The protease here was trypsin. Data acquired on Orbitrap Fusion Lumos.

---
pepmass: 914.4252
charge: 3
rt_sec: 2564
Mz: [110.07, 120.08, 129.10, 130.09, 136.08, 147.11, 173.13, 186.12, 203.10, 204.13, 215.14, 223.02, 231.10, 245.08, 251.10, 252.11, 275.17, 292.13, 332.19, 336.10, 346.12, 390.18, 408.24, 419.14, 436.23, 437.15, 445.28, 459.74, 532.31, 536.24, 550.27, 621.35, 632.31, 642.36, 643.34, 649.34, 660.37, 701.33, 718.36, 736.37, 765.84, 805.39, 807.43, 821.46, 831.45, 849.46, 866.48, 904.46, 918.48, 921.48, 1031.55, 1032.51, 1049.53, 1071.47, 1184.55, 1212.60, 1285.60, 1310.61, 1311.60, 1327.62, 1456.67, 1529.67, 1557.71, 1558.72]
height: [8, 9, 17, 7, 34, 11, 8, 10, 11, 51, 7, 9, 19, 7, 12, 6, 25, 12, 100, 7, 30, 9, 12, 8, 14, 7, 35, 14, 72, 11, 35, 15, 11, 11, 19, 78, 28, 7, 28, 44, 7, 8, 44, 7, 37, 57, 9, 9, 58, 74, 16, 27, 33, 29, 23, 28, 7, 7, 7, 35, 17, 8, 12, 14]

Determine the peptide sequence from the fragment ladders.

In neutral form, the 3+ precursor at m/z 914.4252 has a mass of 2740.254 Da.

The y series is read from the C-terminus and starts from water plus a proton (19.018):
y1 147.11: +128.09 = K
y2 204.13: +57.02 = G
y3 275.17: +71.04 = A
y4 332.19: +57.02 = G
y5 445.28: +113.09 = L/I
y6 532.31: +87.03 = S
y7 660.37: +128.06 = Q
y8 807.43: +147.06 = F
y9 921.48: +114.05 = N
y10 1049.53: +128.05 = Q
y11 1212.60: +163.07 = Y
y12 1327.62: +115.02 = D
y13 1456.67: +129.05 = E
y14 1557.71: +101.04 = T
From the last y ion up to MH+: 1183.55 = a gap, not read here

b ladder, starting at 1.007 for a proton, read from the N-terminus:
b? 436.23: +435.22 = a gap, not read here
b? 550.27: +114.04 = N
b? 649.34: +99.07 = V
b? 736.37: +87.03 = S
b? 849.46: +113.09 = L/I
b? 1071.47: +222.01 = C(+119.00)
b? 1184.55: +113.08 = L/I
b? 1285.60: +101.05 = T
b? 1529.67: +244.07 = perhaps D + E, or M(+15.99) + P (order unknown)

These steps get as far as <435.22>NVSLC(+119.00)LTEDYQNFQSLGAGK, leaving the gaps open. L = Leu or Ile.

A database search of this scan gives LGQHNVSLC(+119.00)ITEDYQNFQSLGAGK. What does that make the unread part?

Gap 435.22 -> LGQH (435.223)
The peptide's calculated mass is 2740.258 Da.

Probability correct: 90%
Peak annotations:
immonium H	110.07
immonium F	120.08
y1-H2O	129.10
y1-NH3	130.09
immonium Y	136.08
y1	147.11
y2-H2O	186.12
int TE-CO	203.10
y2	204.13
int IT	215.14
int TE	231.10
int ED	245.08
int HN	252.11
y3	275.17
int YQ	292.13
y4	332.19
int LC(+119.00)	336.10
int TED	346.12
int QNF	390.18
a4	408.24
int C(+119.00)IT-H2O	419.14
b4	436.23
int C(+119.00)IT	437.15
y5	445.28
y6	532.31
b5	550.27
a6	621.35
b6-NH3	632.31
y7-H2O	642.36
y7-NH3	643.34
b6	649.34
y7	660.37
b7-H2O	718.36
b7	736.37
y8	807.43
a8	821.46
b8-H2O	831.45
b8	849.46
y9-NH3	904.46
y9	921.48
y10-NH3	1032.51
y10	1049.53
b9	1071.47
b10	1184.55
y11	1212.60
b11	1285.60
y12-NH3	1310.61
y12-NH3 M+1	1311.60
y12	1327.62
y13	1456.67
b13	1529.67
y14	1557.71
y14 M+1	1558.72